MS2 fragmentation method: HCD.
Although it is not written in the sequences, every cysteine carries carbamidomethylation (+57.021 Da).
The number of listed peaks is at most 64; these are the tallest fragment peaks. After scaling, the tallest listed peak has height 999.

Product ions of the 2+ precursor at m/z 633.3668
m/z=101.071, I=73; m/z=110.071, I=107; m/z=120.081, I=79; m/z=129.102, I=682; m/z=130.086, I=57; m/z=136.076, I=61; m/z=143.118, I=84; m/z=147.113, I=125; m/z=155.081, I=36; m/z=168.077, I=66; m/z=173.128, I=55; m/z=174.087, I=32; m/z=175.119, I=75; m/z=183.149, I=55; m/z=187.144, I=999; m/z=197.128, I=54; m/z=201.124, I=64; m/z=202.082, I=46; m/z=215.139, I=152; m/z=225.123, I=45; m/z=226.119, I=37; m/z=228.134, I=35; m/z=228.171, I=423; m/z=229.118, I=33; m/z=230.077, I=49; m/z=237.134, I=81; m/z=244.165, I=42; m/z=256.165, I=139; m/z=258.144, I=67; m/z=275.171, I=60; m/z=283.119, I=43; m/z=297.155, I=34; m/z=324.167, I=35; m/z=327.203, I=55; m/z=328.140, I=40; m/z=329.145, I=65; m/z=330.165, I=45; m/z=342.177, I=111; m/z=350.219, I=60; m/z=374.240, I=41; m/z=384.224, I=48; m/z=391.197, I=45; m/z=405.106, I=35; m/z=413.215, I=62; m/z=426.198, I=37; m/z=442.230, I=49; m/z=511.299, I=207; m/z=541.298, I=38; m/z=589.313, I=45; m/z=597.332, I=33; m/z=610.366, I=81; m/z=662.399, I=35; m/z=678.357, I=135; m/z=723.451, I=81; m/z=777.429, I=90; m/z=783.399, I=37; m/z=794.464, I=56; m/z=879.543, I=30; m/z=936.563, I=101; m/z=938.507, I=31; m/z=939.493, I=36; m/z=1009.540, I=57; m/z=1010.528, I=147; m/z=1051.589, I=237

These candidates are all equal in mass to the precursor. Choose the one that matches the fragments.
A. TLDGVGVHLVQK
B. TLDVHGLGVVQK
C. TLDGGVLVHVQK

C fits best. Totals of matched b and y ions: 9 for A, 7 for B and 11 for C.

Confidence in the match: 99%
Marked peaks: {"a2": 187.144, "y1-H2O": 129.102, "y10": 1051.589, "y4": 511.299, "b2": 215.139, "y1": 147.113, "Imm-H": 110.071, "y9": 936.563, "y5": 610.366, "int(VH)": 237.134, "y6": 723.451, "Imm-Q": 101.071, "y2-NH3": 258.144, "int(DGGV)": 329.145, "int(LD-CO)": 201.124, "y2": 275.171, "int(LVH)": 350.219, "y1-NH3": 130.086, "int(GGVL)": 327.203, "b2-H2O": 197.128, "int(DGG)": 230.077, "b3": 330.165, "y3": 374.240, "b5-H2O": 426.198, "int(VQ)": 228.134, "int(LD)": 229.118, "y8": 879.543}